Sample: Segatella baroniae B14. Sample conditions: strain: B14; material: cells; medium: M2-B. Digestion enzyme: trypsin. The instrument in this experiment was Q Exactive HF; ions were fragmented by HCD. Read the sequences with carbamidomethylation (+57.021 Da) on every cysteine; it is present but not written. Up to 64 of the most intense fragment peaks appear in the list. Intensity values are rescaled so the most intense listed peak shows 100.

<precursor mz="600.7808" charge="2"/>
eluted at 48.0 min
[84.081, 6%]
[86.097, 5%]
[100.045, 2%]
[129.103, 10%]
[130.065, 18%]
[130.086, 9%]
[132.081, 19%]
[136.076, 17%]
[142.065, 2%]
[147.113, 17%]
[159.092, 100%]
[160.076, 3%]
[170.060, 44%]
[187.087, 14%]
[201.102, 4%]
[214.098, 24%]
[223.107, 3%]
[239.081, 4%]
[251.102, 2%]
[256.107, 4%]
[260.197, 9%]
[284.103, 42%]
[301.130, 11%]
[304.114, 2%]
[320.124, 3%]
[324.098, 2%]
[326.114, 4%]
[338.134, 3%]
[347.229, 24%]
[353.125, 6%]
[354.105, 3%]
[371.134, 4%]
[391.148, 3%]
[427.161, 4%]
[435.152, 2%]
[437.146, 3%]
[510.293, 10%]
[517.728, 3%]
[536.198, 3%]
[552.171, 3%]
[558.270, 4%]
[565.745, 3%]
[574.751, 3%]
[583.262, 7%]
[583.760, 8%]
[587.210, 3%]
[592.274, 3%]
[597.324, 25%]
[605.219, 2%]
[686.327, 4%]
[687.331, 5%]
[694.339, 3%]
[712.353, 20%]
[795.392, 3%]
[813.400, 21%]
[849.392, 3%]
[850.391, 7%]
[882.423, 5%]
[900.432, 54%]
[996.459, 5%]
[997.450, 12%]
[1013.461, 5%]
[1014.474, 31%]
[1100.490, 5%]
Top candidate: WNSTDSYSLK, probability 99%
Modifications: none
Calculated mass: 1199.5459 Da
Precursor error: +1.0 ppm
Explained intensity: 67%
Bond coverage: 9 of 9
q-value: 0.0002
From protein: Outer membrane protein beta-barrel domain-containing protein (PBR_2304, D8DU39)
Location: 135-144
Organism: Segatella baroniae
Explained peaks:
imm(W) 159.092
y8 900.432
b2-NH3 284.103
y9 1014.474
y5 597.324
y3 347.229
y7 813.400
y6 712.353
y1 147.113
imm(Y) 136.076
y9-NH3 997.450
b2 301.130
y4 510.293
y1-H2O 129.103
y2 260.197
y1-NH3 130.086
imm(K-NH3) 84.081
y9-H2O 996.459
imm(L/I) 86.097
y8-H2O 882.423
b3-NH3 371.134
internal-SY-CO 223.107
y7-H2O 795.392
internal-SYS 338.134
internal-STDS 391.148
b5-NH3 587.210
internal-SYS-H2O 320.124
y6-H2O 694.339
internal-SY 251.102
internal-STD 304.114